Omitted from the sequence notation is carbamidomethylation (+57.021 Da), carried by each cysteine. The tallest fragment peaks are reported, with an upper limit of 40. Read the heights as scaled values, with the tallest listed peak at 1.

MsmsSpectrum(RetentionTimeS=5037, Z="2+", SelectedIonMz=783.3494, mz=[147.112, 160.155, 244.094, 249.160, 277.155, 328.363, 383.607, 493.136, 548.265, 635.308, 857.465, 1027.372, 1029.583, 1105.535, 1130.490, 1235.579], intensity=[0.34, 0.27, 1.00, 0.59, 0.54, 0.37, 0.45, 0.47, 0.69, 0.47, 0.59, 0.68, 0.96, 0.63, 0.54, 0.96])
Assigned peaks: 147.112 (y1 +K) | 548.265 (y5) | 1235.579 (y11) | 244.094 (b2 +DQ)
Shortlist:
  DQSPMQTMVSNEAK (probable)
Share of listed intensity explained: 31% | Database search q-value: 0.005

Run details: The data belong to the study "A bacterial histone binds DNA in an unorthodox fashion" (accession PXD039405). Recorded for this sample: organism: Bdellovibrio bacteriovorus; material: cells; extract: whole cell extract; method: Q Exactive, HCD, 120 min gradient. Proteolysis was carried out with trypsin. Note that fragmentation was by HCD.